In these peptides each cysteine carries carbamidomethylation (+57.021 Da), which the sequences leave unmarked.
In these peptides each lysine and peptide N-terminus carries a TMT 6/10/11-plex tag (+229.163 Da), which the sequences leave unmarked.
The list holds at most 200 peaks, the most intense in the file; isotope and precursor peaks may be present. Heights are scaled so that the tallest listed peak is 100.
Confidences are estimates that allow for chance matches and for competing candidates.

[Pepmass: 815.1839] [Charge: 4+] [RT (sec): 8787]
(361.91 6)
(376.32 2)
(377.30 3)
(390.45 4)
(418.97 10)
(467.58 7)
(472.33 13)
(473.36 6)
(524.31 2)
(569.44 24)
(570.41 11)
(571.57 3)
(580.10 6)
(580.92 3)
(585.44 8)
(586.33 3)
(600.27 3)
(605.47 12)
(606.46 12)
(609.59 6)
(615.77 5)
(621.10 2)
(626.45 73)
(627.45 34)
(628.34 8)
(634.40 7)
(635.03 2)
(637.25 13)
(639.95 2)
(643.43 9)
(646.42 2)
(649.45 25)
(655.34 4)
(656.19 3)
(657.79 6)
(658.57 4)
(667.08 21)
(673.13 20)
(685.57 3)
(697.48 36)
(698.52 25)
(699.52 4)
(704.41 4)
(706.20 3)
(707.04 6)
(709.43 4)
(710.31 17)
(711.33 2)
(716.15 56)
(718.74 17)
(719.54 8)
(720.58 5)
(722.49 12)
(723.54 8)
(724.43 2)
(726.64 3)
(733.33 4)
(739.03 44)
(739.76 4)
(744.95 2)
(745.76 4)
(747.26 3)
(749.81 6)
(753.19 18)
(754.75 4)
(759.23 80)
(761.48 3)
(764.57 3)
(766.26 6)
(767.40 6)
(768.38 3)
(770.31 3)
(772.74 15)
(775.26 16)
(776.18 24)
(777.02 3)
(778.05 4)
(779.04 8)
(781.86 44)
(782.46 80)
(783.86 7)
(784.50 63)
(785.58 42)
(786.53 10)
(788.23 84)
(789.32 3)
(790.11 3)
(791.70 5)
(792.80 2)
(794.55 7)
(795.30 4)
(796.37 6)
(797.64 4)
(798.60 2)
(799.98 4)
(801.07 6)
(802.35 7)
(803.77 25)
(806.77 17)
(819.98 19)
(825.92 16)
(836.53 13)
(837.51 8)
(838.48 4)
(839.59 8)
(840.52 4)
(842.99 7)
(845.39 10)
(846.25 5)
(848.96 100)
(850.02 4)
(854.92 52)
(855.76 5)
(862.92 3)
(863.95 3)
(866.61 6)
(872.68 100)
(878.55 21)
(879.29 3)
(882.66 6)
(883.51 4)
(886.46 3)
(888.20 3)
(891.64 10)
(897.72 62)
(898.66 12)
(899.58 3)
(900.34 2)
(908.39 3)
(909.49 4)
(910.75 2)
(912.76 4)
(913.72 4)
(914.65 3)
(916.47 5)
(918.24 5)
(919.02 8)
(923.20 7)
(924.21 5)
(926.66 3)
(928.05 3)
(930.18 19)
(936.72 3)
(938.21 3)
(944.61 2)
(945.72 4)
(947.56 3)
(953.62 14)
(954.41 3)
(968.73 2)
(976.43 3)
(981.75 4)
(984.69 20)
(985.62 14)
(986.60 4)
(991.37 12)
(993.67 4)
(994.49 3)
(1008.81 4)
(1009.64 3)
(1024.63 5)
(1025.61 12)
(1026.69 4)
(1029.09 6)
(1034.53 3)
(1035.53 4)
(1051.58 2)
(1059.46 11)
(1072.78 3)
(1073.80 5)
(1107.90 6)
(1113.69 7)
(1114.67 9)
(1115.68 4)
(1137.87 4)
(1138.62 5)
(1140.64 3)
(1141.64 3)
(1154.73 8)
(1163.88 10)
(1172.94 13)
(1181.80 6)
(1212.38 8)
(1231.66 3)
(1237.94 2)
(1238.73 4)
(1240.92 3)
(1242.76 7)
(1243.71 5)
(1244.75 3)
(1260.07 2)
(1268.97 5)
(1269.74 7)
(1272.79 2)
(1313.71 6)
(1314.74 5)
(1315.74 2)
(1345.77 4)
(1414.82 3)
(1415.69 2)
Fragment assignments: y5 = 569.44; y6 = 626.45; y7 = 697.48; y8 = 784.50; y9 = 897.72; y10 = 984.69; y11 = 1113.69; y12 = 1242.76; y13 = 1313.71; y14 = 1414.82; y16++ = 819.98; y21++ = 1114.67; b3 = 585.44; b4 = 722.49; b6 = 836.53; b6++ = 418.97; b12++ = 775.26; b18+++ = 716.15; y4 or b2 = 472.33; y5 13C = 570.41; b3 13C = 586.33; y6 13C = 627.45; b6 13C = 837.51; y9 13C = 898.66; y10 13C = 985.62; y12 13C = 1243.71; y13 13C = 1314.74; y14 13C = 1415.69
Best match: LEIHGGPPQNYIASHTAEESLSAGPAILR
Estimated confidence: 0.99
Modified residues: only the fixed ones; Calculated monoisotopic mass: 3256.7043 Da; Error: +0.7 ppm; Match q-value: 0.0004; Protein: DmX-like protein 1 (DMXL1, Q9Y485); Location: 2541-2569

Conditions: The sample was prepared from Homo sapiens. Sample details: run type: fraction series; strain: Jurkat; material: cells; health: T-cell acute lymphoblastic leukemia cell line; time: 4 hours; tmt channels: vehicle (DMSO) x3, ALV1 1 µM, ALV2 1 µM; fraction: 24. Protease for the digest: trypsin. Spectra were acquired by CID fragmentation; the instrument was Orbitrap Fusion Lumos. MS2 resolution: low (0.5 m/z tolerance).